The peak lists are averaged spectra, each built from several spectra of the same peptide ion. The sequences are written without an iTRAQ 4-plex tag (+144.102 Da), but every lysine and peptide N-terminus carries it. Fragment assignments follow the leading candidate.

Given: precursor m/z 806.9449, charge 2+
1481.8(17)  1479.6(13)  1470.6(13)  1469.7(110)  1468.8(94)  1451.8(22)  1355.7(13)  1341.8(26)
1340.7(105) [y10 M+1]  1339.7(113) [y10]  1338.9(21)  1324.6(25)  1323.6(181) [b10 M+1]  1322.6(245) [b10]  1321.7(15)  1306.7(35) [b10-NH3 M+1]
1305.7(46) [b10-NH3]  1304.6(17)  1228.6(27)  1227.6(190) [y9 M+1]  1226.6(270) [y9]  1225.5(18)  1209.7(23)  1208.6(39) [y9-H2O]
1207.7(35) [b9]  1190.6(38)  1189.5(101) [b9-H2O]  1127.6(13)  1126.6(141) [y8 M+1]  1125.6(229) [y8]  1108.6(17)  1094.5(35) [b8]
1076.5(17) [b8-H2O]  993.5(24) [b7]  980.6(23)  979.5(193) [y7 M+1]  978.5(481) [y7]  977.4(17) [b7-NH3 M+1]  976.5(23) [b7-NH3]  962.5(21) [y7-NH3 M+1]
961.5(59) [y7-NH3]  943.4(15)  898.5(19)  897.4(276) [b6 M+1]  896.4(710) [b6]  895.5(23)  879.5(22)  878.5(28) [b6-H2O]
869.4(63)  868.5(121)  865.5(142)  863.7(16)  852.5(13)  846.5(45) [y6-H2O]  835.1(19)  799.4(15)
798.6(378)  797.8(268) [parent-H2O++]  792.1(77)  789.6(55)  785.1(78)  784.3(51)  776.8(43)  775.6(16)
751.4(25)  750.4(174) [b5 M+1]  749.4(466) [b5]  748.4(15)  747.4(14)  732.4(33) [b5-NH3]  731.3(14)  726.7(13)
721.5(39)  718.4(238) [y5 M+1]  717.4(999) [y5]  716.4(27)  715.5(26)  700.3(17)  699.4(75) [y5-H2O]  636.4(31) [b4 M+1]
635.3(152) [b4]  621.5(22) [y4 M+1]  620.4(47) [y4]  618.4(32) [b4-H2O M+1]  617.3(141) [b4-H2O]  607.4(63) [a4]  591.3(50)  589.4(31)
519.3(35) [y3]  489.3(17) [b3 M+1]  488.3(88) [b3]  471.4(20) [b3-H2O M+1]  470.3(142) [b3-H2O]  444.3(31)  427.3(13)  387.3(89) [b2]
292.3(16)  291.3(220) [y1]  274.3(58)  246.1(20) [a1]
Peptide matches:
  EITFNFPTIDK (99%)
Mods: only the fixed ones
Calculated mass: 1611.8752 Da
Bonds covered: 10 of 10
Protein: Ribulose bisphosphate carboxylase large chain (rbcL, O03042)
Location: 464-474
Organism: Arabidopsis thaliana

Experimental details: The sample is from Arabidopsis thaliana. Fragmentation: CID. Fragment tolerance: 0.5 m/z.